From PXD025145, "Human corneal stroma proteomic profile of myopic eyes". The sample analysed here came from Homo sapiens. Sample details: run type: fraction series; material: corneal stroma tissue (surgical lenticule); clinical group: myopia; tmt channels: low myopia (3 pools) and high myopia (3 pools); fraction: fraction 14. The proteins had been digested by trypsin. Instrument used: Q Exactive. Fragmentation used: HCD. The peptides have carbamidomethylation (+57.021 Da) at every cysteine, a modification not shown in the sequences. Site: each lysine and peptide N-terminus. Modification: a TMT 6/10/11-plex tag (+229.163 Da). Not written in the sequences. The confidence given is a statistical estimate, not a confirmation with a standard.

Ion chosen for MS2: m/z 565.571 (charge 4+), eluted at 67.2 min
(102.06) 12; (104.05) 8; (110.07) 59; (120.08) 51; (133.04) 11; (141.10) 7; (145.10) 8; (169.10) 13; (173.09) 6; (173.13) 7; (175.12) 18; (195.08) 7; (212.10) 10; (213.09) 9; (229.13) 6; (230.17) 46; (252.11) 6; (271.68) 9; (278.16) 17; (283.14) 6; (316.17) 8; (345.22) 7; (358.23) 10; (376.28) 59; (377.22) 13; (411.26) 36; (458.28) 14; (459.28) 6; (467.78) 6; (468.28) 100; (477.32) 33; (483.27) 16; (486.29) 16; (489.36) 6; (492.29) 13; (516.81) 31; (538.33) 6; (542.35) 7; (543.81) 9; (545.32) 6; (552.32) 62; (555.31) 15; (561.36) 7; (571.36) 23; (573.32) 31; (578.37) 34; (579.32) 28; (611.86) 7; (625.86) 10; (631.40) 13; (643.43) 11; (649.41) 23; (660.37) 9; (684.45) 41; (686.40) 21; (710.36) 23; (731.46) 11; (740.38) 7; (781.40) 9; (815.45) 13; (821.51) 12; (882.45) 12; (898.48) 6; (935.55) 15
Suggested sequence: VELLHNPAFCSLATTK 99%
Modified residues: only the fixed ones
Elemental formula: C96[13C]8H169N23[15N]2O28S
Calculated mass: 2258.2499 Da
Explained intensity: 66%
Backbone bonds with an ion: 12 of 15
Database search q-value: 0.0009
Protein: Complement C3 (C3, P01024)
Protein positions: 864-879
Species: Homo sapiens
Precursor neutral mass: 2258.255 Da
Order not fixed by the main ion series: V1-E2, C10-L12
Fragment assignments: immonium E (102.06); immonium H (110.07); immonium F (120.08); immonium C(cam) (133.04); internal-PA-CO (141.10); internal-AT-CO (145.10); internal-PA (169.10); internal-AT (173.09); internal-NP (212.10); intact tag (230.17); internal-HN (252.11); internal-NPA (283.14); internal-PAF (316.17); y_1 (376.28); b_5++ (411.26); b_2 (458.28); b_6-H2O++ (459.28); b_6++ (468.28); y_2 (477.32); b_7++ (516.81); b_8-NH3++ (543.81); b_8++ (552.32); b_3 (571.36); y_3 (578.37); b_9++ (625.86); y_4-H2O (631.40); y_4 (649.41); b_4 (684.45); b_11-H2O++ (740.38); b_5 (821.51); b_6 (935.55)
Apparently also in the isolation window: QQSLETAMSFVAR (3+, m/z 566.30): y_1 (175.12); y_3 (345.22); b_2 (486.29); y_4 (492.29); b_3 (573.32); y_5 (579.32); b_4 (686.40); y_6 (710.36); y_7 (781.40); b_5 (815.45); y_8 (882.45)